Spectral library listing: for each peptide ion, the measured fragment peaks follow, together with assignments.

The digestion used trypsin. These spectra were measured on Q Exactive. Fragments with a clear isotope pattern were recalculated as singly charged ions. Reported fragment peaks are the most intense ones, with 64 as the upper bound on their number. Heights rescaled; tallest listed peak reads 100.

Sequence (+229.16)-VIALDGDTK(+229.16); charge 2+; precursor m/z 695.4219
120.081 (17);
136.076 (8);
158.093 (6);
173.150 (5);
175.119 (24);
175.156 (4);
176.160 (7);
186.153 (4);
188.160 (9);
229.167 (2);
230.170 (100) cleaved tag;
233.128 (3);
235.108 (2);
248.181 (20);
257.161 (3);
261.123 (3);
273.212 (2);
288.203 (5);
301.244 (24) a(1);
316.218 (5);
329.239 (41) b(1);
344.213 (10);
345.197 (4);
359.213 (3);
376.276 (21) y(1);
400.276 (4);
414.328 (4) a(2);
430.250 (2);
442.323 (23) b(2);
471.313 (11);
475.344 (3);
477.324 (33) y(2);
508.288 (11);
513.360 (20) b(3);
531.262 (6);
531.326 (5);
539.214 (2);
570.382 (11);
604.330 (3);
605.312 (2);
626.444 (6) b(4);
649.372 (19) y(4);
658.362 (6);
661.423 (3);
670.364 (3);
717.451 (3);
741.472 (14) b(5);
764.399 (8) y(5);
860.419 (6);
860.483 (2);
877.484 (6) y(6);
882.420 (4);
913.520 (9) b(7);
939.510 (2);
948.520 (9) y(7);
969.452 (2);
1046.494 (5);
1061.604 (9) y(8);
1160.674 (2);
1232.567 (4);
1232.709 (13);
1234.584 (2);
1235.717 (3);
1389.836 (21) parent
Certainty: 0.99